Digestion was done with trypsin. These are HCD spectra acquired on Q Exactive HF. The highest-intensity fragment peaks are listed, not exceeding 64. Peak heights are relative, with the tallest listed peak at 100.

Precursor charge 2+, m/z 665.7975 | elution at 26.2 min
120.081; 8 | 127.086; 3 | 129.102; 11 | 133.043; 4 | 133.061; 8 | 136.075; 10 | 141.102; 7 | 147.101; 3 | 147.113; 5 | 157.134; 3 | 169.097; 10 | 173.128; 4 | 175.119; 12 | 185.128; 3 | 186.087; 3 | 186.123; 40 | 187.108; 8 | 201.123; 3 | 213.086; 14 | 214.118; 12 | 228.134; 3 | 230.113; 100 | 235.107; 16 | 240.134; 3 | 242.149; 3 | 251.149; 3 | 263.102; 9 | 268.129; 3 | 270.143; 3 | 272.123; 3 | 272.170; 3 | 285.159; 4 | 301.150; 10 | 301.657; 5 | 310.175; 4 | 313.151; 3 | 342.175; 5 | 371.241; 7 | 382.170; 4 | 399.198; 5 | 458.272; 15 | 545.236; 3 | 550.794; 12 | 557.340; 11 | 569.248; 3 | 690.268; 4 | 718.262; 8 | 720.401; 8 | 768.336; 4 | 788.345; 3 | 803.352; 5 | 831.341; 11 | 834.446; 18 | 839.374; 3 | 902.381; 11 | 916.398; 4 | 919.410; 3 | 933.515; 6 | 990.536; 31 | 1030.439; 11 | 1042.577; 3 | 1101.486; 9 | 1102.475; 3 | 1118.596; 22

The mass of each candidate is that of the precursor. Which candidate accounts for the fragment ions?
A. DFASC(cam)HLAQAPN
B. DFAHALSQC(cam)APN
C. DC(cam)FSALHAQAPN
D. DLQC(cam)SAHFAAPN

It is A, DFASC(cam)HLAQAPN. Matched b and y fragment ions: 9 for A, 6 for B, 7 for C and 6 for D.

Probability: 99%
Assigned peaks:
230.113 y(2)
235.107 a(2)
213.086 y(2)-17
902.381 b(8)
1030.439 b(9)
831.341 b(7)
301.150 y(3)
263.102 b(2)
1101.486 b(10)
120.081 immonium F
718.262 b(6)
133.061 y(1)
803.352 a(7)
133.043 immonium C(cam)
690.268 a(6)